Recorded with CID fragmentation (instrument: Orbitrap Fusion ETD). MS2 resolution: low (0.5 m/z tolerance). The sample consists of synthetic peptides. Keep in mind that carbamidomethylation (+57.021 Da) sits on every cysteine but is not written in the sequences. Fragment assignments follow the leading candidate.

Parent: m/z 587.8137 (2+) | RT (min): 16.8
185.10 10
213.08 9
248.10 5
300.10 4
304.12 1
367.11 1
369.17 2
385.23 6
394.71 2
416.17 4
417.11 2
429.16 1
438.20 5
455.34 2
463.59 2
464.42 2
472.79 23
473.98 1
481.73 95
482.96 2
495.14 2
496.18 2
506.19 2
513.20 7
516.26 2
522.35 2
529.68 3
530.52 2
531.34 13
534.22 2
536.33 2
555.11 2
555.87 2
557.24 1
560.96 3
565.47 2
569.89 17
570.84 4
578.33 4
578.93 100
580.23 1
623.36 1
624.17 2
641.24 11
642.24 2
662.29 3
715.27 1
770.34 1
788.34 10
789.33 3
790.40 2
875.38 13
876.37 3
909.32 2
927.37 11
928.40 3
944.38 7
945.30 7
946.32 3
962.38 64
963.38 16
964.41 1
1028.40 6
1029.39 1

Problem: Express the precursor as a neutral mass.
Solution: It comes to 1173.613 Da, via (m/z − 1.00728) × 2.

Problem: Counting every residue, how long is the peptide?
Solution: Its length is 10 residues.

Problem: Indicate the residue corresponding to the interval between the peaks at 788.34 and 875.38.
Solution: Observed 87.04, residue mass 87.03, matched to serine (S).

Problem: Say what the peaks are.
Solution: 248.10 = y2, 385.23 = y3, 513.20 = y4, 641.24 = y5, 788.34 = y6, 394.71 = y6(2+), 875.38 = y7, 438.20 = y7(2+), 962.38 = y8, 481.73 = y8(2+), 531.34 = y9(2+), 213.08 = b2, 300.10 = b3, 534.22 = b5, 662.29 = b6, 927.37 = b8, 1028.40 = b9, 495.14 = y4-18, 944.38 = y8-18, 945.30 = y8-17, 472.79 = y8-18(2+), 369.17 = b4-18, 516.26 = b5-18, 909.32 = b8-18, 185.10 = a2, 578.93 = p-18(2+), 642.24 = y5 isotope, 789.33 = y6 isotope, 876.37 = y7 isotope, 928.40 = b8 isotope, 946.32 = y8-17 isotope, 963.38 = y8 isotope, 1029.39 = b9 isotope

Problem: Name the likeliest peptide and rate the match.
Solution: LVSSFQQHTK (confident)

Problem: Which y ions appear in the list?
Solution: y2, y3, y4, y5, y6, y7, y8 and y9.

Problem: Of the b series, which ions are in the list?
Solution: b2, b3, b5, b6, b8 and b9.